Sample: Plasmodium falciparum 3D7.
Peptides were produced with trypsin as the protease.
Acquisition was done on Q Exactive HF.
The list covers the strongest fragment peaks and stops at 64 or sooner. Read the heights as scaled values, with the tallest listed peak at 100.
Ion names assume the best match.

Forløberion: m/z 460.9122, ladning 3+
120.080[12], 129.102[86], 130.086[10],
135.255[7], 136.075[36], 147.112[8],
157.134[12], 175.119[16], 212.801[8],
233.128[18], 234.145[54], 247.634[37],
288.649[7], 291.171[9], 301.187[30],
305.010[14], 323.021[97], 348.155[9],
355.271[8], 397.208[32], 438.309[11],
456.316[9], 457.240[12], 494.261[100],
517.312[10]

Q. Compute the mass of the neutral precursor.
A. 1379.715 Da, the result of (m/z minus 1.00728) times 3.

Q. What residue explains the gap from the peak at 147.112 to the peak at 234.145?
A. The observed gap, 87.033, agrees with the residue mass of serine (S), 87.032.

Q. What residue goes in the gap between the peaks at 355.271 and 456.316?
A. Subtraction gives 101.045, which matches the residue mass of threonine (T) (101.048).

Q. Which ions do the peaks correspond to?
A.
- 147.112: y1
- 234.145: y2
- 397.208: y3
- 494.261: y4
- 247.634: y4^2
- 355.271: b3
- 456.316: b4
- 129.102: y1-18
- 130.086: y1-17
- 438.309: b4-18
- 348.155: internal PYS
- 136.075: Imm-Y

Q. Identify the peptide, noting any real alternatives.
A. KIITNEGMPYSK - confident

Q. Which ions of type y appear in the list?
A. y1, y2, y3 and y4.

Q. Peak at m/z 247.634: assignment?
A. The peak at m/z 247.634 is the ion y4^2, which here means the last 4 residues (PYSK), charge 2+.